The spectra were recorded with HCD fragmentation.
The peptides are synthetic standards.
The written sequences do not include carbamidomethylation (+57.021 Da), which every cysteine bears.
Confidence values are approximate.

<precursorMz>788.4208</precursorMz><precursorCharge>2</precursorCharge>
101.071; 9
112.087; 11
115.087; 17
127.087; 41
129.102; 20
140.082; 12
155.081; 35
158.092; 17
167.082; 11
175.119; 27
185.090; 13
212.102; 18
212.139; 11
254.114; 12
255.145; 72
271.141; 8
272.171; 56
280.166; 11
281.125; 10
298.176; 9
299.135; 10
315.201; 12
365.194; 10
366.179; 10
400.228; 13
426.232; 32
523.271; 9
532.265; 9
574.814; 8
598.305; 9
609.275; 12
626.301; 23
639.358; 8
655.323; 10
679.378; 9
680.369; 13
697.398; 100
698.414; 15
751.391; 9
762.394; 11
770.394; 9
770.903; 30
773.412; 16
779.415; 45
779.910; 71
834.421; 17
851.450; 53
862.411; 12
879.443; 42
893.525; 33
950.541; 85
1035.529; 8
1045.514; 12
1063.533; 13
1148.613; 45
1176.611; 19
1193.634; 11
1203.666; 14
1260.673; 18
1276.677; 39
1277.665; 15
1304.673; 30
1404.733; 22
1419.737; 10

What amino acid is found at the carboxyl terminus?
Arginine (R).

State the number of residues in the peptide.
Length: 17 residues.

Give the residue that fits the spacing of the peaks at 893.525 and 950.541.
The spacing comes out at 57.016. That corresponds to glycine (G), residue mass 57.021.

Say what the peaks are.
175.119 is y1 +R, 272.171 is y2 +P, 400.228 is y3 +Q, 697.398 is y6 +PSL, 893.525 is y8 +PV, 950.541 is y9 +G, 639.358 is y13^2, 155.081 is b2 +GP, 212.102 is b3 +G, 299.135 is b4 +S, 626.301 is b8, 879.443 is b11 +GPV, 1063.533 is b13 +PS, 532.265 is b13^2, 1176.611 is b14 +L, 1304.673 is b15 +Q, 158.092 is y1-NH3, 255.145 is y2-NH3, 680.369 is y6-NH3, 1203.666 is y12-NH3, 1260.673 is y13-NH3, 1404.733 is y15-NH3, 751.391 is y16-NH3^2, 281.125 is b4-H2O, 609.275 is b8-NH3, 862.411 is b11-NH3, 1045.514 is b13-H2O, 127.087 is a2, 271.141 is a4, 598.305 is a8, 851.450 is a11, 1035.529 is a13, 1148.613 is a14, 1276.677 is a15, 779.415 is parent-H2O^2, 779.910 is parent-NH3^2, 167.082 is internal PS-H2O, 185.090 is internal PS, 280.166 is internal PSL-H2O, 298.176 is internal PSL, 426.232 is internal PSLQ, 101.071 is immonium Q, 112.087 is immonium R-NH3

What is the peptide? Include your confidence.
GPGSGGGRGPVPSLQPR - 0.99

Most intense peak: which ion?
m/z 697.398, ion y6, the last 6 residues (PSLQPR), charge 1+.